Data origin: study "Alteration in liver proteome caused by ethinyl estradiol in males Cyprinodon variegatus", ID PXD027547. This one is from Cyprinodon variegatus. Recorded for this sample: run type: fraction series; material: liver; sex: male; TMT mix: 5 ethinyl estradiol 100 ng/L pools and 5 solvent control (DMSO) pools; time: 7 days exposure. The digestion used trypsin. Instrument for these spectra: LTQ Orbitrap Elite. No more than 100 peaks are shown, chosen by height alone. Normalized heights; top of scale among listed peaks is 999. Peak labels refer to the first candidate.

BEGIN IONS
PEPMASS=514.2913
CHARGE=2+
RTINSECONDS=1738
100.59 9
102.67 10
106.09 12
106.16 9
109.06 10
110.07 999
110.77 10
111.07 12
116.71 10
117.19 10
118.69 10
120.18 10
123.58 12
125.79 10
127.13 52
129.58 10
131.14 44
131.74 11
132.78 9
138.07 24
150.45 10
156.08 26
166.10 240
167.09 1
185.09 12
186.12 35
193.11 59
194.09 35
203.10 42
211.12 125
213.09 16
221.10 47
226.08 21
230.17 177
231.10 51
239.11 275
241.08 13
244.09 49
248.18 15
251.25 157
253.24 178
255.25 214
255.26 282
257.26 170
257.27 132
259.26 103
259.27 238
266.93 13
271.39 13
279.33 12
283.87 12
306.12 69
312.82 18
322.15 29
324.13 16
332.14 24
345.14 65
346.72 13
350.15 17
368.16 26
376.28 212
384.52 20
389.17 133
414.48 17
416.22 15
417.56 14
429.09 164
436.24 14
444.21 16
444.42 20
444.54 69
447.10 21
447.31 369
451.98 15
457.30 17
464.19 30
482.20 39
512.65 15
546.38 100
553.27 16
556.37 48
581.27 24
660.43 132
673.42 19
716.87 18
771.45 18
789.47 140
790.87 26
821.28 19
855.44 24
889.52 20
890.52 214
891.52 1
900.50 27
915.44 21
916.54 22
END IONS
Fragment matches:
376.28  y1 +K[TMT6plex]
447.31  y2 +A
546.38  y3 +V
660.43  y4 +N
789.47  y5 +E
890.52  y6 +T
239.11  b2 +HT
368.16  b3 +E
482.20  b4 +N
581.27  b5 +V
221.10  b2-H2O
350.15  b3-H2O
464.19  b4-H2O
211.12  a2
553.27  a5
203.10  int(TE-CO)
213.09  int(TE-H2O)
226.08  int(EN-H2O)
231.10  int(TE)
244.09  int(EN)
345.14  int(TEN)
444.21  int(TENV)
110.07  Imm-H
230.17  tag ion
127.13  tag reporter
131.14  tag reporter
891.52  y6+i
Putative peptide: HTENVAK[TMT6plex]
How sure: high
Chemical formula: C41[13C]4H75N12[15N]O14; Precursor error: +1.9 ppm; Intensity explained: 51%; Cleavages seen: 6 of 6; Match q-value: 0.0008